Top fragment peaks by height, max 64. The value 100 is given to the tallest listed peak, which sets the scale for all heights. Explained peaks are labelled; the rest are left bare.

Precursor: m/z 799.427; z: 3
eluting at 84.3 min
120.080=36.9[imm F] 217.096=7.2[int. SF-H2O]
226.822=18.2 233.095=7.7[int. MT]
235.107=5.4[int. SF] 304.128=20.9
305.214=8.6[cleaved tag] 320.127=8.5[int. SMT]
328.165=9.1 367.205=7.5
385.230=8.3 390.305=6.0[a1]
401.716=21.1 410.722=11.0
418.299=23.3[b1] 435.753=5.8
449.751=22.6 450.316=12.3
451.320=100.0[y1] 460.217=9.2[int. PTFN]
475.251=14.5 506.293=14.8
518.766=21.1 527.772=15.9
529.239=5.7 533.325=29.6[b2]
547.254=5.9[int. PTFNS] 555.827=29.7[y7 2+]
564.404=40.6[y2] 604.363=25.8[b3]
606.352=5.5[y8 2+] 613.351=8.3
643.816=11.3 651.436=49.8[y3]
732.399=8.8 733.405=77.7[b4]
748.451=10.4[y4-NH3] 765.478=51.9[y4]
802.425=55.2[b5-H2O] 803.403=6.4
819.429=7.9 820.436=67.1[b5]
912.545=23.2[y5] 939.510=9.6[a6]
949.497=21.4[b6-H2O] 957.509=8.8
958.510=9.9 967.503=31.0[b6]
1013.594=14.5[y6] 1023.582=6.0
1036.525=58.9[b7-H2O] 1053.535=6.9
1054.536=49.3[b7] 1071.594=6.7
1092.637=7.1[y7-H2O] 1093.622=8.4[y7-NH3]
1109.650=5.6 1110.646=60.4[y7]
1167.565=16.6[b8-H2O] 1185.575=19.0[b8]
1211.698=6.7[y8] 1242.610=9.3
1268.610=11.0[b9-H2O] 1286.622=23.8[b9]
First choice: (tmtpro)-IDAESFSMTPTFNSLK(tmtpro) (high, 99%)
Modifications: a TMTpro tag on the N-terminus and a TMTpro tag on K16
Intensity explained: 77%
Bonds covered: 15 of 15
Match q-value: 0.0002
Source protein: Transketolase-like pyrimidine-binding domain-containing protein (Bd3475, Q6MHR5)
Species: Bdellovibrio bacteriovorus
Order not fixed by the main ion series: none

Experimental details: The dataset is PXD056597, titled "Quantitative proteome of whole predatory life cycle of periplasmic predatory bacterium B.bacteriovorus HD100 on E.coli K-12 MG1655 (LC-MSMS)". Origin (species): Bdellovibrio bacteriovorus HD100. Sample details: strain: HD100 and K-12 MG1655; material: cell pellet; genotype: wild type; medium: Ca/HEPES buffer. Proteolysis: trypsin. For these measurements the instrument was Orbitrap Fusion Lumos.